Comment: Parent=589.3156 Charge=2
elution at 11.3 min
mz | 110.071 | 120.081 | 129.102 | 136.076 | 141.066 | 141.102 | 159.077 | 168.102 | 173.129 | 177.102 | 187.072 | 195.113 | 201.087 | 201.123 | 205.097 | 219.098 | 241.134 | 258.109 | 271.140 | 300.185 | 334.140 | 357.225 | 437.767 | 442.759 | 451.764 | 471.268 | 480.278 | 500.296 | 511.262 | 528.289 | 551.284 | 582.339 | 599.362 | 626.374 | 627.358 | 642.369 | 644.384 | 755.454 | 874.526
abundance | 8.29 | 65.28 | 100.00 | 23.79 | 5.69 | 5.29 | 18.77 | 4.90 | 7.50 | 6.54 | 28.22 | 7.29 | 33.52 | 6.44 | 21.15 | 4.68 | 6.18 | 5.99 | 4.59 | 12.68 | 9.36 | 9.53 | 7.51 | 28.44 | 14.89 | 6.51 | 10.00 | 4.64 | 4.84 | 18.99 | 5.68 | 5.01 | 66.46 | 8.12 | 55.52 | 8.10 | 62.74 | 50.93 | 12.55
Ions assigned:
mz,ion
599.362,a6
120.081,immonium F
627.358,b6
755.454,b7
201.087,y2-H2O
442.759,b8-H2O++
187.072,GE internal
205.097,FG internal
528.289,b5
159.077,GE-CO internal
451.764,b8++
480.278,b9++
357.225,b3
334.140,FGE internal
173.129,a2
177.102,FG-CO internal
471.268,b4
201.123,b2
258.109,y3-H2O
551.284,y5
511.262,b5-NH3
219.098,y2
500.296,a5
271.140,NGV internal
Best hit: LSRNGVKFGEA (90%)
Modified residues: none
Chemical formula: C51H84N16O16
Calculated mass: 1176.6251 Da
Explained intensity: 64%
Backbone bonds with an ion: 8 of 10
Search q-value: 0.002

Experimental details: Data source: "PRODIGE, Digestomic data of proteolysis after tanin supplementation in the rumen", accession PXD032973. In terms of species, the sample is from Medicago x varia. Data were acquired on peptides that had not been treated with a protease.